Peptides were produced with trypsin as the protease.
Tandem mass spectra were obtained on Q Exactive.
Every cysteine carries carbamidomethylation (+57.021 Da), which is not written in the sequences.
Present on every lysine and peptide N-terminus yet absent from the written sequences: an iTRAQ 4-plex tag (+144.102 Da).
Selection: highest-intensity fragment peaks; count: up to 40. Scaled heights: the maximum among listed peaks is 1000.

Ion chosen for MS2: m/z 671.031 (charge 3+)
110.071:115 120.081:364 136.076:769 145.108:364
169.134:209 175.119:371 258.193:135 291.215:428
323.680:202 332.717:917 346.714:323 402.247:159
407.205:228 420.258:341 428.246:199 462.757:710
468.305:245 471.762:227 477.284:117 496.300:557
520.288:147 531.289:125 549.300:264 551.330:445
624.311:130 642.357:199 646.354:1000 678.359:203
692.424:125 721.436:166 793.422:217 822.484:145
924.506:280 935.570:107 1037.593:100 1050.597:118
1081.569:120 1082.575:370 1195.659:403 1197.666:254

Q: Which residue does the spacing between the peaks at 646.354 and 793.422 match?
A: The gap amounts to 147.068; the matching residue is phenylalanine (F) at residue mass 147.068.

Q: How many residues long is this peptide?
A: Residue count: 14.

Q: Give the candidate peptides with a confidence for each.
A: ITHPVYSLYFPEEK
Assignment confidence: confident
Alternatives: none

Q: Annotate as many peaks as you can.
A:
| m/z | ion |
|---|---|
| 110.071 | imm(H) |
| 120.081 | imm(F) |
| 136.076 | imm(Y) |
| 145.108 | cleaved tag |
| 258.193 | b1 |
| 291.215 | y1 |
| 323.680 | y4++ |
| 346.714 | b5++ |
| 402.247 | y2-H2O |
| 420.258 | y2 |
| 428.246 | b6++ |
| 462.757 | b7-H2O++ |
| 468.305 | a3 |
| 471.762 | b7++ |
| 496.300 | b3 |
| 531.289 | y3-H2O |
| 549.300 | y3 |
| 646.354 | y4 |
| 692.424 | b5 |
| 793.422 | y5 |
| 924.506 | b7-H2O |
| 1037.593 | b8-H2O |

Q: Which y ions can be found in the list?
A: y1, y2, y3, y4 and y5.

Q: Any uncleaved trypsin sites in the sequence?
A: No missed cleavages.

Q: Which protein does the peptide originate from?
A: Translocation protein SEC63 homolog (Sec63, Q8VHE0), residues 634 to 647.